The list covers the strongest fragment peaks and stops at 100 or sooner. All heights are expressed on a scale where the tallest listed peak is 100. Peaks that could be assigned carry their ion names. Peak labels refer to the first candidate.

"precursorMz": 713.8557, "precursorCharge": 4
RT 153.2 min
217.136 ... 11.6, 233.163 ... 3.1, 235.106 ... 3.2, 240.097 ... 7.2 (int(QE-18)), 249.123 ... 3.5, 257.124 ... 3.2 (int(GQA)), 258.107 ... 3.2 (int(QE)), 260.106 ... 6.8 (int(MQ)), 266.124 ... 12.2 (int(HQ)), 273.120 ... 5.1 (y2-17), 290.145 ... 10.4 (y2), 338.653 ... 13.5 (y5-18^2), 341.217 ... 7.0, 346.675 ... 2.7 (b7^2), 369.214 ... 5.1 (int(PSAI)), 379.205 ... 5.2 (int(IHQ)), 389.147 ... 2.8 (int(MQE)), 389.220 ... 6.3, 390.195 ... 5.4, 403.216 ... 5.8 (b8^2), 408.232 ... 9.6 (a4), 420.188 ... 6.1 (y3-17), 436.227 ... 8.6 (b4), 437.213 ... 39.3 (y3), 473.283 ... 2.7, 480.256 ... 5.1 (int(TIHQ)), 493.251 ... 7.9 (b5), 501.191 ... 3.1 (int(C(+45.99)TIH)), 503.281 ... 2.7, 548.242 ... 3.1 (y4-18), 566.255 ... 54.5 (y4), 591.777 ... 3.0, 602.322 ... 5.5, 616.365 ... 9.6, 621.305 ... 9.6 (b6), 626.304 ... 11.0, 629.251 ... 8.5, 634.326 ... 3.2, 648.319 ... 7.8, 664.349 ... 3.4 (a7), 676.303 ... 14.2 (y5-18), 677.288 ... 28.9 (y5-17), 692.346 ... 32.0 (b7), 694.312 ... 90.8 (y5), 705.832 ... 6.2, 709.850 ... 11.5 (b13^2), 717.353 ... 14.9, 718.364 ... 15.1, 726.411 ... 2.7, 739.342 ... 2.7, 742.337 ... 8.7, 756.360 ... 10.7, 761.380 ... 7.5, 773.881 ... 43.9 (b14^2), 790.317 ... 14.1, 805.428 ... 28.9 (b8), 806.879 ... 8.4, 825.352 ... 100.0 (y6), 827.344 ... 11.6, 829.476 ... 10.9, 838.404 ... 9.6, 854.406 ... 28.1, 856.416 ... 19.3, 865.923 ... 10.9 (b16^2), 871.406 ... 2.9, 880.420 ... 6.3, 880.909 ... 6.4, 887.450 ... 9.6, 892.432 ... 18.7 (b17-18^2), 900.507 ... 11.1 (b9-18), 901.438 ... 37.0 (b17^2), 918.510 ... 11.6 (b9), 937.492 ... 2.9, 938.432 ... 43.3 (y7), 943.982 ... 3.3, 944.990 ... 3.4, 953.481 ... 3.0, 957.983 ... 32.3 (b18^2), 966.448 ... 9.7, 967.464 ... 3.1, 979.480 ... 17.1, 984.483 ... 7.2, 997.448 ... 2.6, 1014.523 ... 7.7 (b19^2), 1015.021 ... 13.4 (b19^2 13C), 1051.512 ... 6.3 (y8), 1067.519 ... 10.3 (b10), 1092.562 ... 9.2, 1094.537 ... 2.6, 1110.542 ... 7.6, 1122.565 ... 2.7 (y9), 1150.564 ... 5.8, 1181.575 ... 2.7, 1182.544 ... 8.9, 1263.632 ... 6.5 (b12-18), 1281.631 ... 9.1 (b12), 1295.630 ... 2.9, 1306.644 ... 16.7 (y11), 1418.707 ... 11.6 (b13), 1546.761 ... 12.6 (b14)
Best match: LANHGQAILC(+45.99)TIHQPSAILMQEFDR
Estimated probability: 0.99
Other possibilities: none found
PTMs: methylthio (MMTS) blocking on C10; Monoisotopic mass: 2851.3932 Da; Error: +0.2 ppm; Explained intensity: 69%; Bond coverage: 18 of 24; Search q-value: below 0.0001; From protein: Pleiotropic ABC efflux transporter of multiple drugs (PDR5, P33302); Residues: 1056-1080; Organism: Saccharomyces cerevisiae; Observed mass: 2851.394 Da; Order taken from the database: L1-H4, T11-I12, P15-S16, D24-R25

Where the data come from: The sample was taken from Saccharomyces cerevisiae. Recorded for this sample: material: whole cell lysate, affinity pulldown eluate; medium: YPD; time: mid-exponential phase. The proteins were cleaved with trypsin. Instrument | Q Exactive.